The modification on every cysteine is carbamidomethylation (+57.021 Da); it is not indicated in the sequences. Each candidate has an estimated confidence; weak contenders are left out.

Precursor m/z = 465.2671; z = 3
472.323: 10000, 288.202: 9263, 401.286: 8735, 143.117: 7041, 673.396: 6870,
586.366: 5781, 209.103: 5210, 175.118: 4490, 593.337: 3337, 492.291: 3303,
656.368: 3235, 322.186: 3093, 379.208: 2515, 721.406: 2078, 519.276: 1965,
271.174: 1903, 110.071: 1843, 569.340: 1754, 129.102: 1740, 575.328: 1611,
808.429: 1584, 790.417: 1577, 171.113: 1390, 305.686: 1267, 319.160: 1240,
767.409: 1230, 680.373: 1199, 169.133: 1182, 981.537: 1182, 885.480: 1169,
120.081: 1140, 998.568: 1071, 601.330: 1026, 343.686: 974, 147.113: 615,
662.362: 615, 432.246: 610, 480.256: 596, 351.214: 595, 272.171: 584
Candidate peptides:
#1 (ac)-AHKITQSNAILR 80%
#2 AHK(ac)ITQSNAILR 20%
The fragments leave the site open.
Protein: Glutathione S-transferase Mu 5 (GSTM5, P46439)
Precursor neutral mass: 1392.779 Da
Assigned peaks (first sequence): y1 at 175.118 | y2 at 288.202 | y3 at 401.286 | y4 at 472.323 | y5 at 586.366 | y6 at 673.396 | b3 at 379.208 | b4 at 492.291 | b5 at 593.337 | b7 at 808.429 | y2-NH3 at 271.174 | y5-NH3 at 569.340 | y6-NH3 at 656.368 | y8-NH3 at 885.480 | y9-NH3 at 998.568 | b5-H2O at 575.328 | b7-H2O at 790.417 | b11-H2O 2+ at 601.330 | a3 at 351.214 | imm. H at 110.071

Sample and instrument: Derived from Homo sapiens. These are HCD spectra.